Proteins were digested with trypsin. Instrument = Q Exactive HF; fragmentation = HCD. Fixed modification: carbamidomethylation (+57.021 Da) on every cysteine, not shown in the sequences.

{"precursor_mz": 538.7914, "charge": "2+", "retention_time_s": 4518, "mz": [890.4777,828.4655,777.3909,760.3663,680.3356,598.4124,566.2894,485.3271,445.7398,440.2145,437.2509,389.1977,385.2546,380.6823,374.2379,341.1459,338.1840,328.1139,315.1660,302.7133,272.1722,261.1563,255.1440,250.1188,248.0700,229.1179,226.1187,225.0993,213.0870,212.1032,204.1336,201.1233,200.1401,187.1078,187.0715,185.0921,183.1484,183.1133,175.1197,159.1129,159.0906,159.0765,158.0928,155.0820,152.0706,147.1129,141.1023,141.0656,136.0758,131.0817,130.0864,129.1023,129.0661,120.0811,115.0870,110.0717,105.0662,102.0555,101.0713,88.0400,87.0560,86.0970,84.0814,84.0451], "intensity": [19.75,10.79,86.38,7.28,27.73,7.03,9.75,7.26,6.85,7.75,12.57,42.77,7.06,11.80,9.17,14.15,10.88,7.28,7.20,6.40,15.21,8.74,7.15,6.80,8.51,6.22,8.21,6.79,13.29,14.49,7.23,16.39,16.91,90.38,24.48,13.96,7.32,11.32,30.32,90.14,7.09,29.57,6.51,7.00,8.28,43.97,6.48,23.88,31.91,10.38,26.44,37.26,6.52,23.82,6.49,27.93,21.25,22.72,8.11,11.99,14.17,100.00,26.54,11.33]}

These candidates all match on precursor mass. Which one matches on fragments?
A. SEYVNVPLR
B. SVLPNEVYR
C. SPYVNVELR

SVLPNEVYR, candidate B.

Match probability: 99%
Identified fragments: imm(L/I) (86.0970); b2 (187.1078); a2 (159.1129); y6 (777.3909); y6++ (389.1977); imm(Y) (136.0758); y1 (175.1197); y5 (680.3356); imm(E) (102.0555); y7 (890.4777); int. EV-CO (201.1233); int. PN (212.1032); imm(N) (87.0560); int. PNE (341.1459); y3 (437.2509); y6-NH3++ (380.6823); imm(E-H2O) (84.0451); y2 (338.1840); y4 (566.2894); int. PNEV (440.2145); y6-NH3 (760.3663); y7++ (445.7398); y1-NH3 (158.0928); int. EV (229.1179)